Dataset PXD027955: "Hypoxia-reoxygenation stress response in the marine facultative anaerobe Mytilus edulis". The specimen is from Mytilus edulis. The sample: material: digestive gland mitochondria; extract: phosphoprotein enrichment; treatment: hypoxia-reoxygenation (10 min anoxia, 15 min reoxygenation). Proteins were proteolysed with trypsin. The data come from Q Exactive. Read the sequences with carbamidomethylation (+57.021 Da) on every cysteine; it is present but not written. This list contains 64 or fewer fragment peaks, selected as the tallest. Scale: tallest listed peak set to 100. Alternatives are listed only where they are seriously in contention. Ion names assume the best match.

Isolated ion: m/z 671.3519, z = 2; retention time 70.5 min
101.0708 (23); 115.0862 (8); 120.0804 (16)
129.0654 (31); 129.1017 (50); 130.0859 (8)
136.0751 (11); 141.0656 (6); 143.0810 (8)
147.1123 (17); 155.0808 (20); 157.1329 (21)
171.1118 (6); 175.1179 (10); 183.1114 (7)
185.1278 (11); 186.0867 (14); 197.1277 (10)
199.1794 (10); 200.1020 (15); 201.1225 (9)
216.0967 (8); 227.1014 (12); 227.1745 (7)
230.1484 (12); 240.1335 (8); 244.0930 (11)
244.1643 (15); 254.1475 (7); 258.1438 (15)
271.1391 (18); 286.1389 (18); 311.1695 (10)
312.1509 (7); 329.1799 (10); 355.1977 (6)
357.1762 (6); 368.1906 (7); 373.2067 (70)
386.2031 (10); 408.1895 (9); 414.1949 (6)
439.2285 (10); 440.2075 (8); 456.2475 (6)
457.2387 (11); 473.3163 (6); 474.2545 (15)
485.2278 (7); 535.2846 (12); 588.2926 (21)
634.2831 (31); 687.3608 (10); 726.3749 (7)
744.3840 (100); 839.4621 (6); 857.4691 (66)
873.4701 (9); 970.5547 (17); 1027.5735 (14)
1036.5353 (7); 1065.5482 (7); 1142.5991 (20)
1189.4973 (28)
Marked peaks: 147.1123 -> y1 +K | 373.2067 -> y3 +PE | 474.2545 -> y4 +T | 588.2926 -> y5 +N | 687.3608 -> y6 +V | 744.3840 -> y7 +G | 857.4691 -> y8 +L | 970.5547 -> y9 +L | 1027.5735 -> y10 +G | 1142.5991 -> y11 +N[Deamidated] | 129.0654 -> b2 +AG | 200.1020 -> b3 +A | 129.1017 -> y1-H2O | 130.0859 -> y1-NH3 | 258.1438 -> y2-H2O | 355.1977 -> y3-H2O | 456.2475 -> y4-H2O | 726.3749 -> y7-H2O | 839.4621 -> y8-H2O | 101.0708 -> a2 | 171.1118 -> internal GL | 199.1794 -> internal LL-CO | 216.0967 -> internal NT | 227.1014 -> internal PE | 227.1745 -> internal LL | 244.0930 -> internal GAN[Deamidated] | 271.1391 -> internal GVN | 286.1389 -> internal N[Deamidated]GL | 357.1762 -> internal AN[Deamidated]GL
Assignment: AGAN[Deamidated]GLLGVNTPEK, probability 99%
Calculated monoisotopic mass: 1340.6936 Da
Share of listed intensity explained: 61%
Bond coverage: 11 of 13
Observed mass: 1340.689 Da